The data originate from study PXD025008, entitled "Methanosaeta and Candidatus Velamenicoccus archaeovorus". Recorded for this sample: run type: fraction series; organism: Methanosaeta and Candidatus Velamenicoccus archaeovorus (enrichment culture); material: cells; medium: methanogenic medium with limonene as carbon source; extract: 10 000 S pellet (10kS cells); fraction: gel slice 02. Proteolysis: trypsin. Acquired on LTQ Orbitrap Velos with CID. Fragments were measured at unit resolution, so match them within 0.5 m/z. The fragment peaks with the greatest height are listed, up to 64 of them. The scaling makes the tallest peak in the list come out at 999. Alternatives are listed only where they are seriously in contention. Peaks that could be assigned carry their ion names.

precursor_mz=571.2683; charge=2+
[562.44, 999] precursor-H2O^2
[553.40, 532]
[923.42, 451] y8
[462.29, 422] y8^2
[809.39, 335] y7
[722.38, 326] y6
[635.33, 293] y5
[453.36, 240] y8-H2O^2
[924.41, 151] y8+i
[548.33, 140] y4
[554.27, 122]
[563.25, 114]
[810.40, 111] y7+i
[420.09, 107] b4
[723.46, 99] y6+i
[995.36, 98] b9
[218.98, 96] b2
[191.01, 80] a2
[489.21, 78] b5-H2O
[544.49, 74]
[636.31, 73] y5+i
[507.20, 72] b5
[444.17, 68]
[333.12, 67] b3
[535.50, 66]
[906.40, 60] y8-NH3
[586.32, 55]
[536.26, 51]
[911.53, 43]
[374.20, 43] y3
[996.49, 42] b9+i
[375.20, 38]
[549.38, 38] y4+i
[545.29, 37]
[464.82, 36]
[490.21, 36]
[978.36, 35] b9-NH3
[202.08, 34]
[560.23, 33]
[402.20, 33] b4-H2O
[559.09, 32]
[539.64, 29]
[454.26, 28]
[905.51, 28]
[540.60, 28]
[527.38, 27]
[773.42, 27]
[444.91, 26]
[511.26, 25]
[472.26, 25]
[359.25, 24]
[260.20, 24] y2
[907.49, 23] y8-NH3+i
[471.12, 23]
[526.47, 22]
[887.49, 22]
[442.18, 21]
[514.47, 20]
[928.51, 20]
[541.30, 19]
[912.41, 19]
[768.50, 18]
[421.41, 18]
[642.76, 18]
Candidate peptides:
  AFNSSSC[+71.0371]NIK | 0.99
Chemical formula: C47H76N14O17S
Intensity explained: 71%
Bonds covered: 8 of 9
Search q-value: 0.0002
Precursor neutral mass: 1140.522 Da
Order not shown by the fragments: A1-F2